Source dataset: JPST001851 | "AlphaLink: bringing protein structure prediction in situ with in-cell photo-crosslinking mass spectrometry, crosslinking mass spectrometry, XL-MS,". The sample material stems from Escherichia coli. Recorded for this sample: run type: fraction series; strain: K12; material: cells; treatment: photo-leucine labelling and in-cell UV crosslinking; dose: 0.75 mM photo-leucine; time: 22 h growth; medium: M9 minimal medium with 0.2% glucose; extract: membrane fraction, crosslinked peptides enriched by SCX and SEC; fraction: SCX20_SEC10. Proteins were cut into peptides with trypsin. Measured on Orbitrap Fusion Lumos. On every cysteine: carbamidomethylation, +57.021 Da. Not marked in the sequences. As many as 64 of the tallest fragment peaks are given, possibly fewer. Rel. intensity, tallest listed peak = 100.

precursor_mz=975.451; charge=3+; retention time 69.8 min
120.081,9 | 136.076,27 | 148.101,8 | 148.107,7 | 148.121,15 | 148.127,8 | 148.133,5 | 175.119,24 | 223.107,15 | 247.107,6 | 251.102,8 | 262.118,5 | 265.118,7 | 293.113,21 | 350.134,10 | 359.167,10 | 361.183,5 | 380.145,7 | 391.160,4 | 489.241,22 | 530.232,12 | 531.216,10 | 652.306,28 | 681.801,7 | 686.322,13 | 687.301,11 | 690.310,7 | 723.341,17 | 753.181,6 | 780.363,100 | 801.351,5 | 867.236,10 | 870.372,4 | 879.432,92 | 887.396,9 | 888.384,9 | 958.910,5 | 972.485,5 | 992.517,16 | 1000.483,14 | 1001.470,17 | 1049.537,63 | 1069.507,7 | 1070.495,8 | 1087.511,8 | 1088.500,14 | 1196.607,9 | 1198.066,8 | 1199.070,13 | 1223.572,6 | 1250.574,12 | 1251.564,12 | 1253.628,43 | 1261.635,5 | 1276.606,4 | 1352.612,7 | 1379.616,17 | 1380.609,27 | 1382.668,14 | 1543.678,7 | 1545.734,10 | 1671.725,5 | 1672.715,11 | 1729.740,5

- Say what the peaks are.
  y1: 175.119
y3: 361.183
y5: 489.241
y6: 652.306
y7: 723.341
y8: 780.363
y9: 879.432
y10: 992.517
y11: 1049.537
y12: 1196.607
y13: 1253.628
y14: 1382.668
y15: 1545.734
y24(2+): 1198.066
b5: 530.232
b7: 686.322
b10: 887.396
b11: 1000.483
b12: 1087.511
b13: 1250.574
b14: 1379.616
b14(2+): 690.310
b16: 1671.725
b10-17: 870.372
b12-18: 1069.507
b12-17: 1070.495
b14-17(2+): 681.801
a11: 972.485
int(SY-28): 223.107
int(SY): 251.102
int(GFG): 262.118
int(YE-28): 265.118
int(YE): 293.113
int(YEG): 350.134
int(SYE): 380.145
int(EGFG): 391.160
imm. F: 120.081
imm. Y: 136.076
b14 13C: 1380.609

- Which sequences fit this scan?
  * RSNGDGVGGSISYEYEGFGIVGAYGAADR (0.99)

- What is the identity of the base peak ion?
  m/z: 780.363 | Ion: y8 | Description: the last 8 residues (GAYGAADR), charge 1+

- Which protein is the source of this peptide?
  Outer membrane porin F (ompF, P02931), residues 190 to 218.

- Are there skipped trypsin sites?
  1, on the C-terminal side of R1.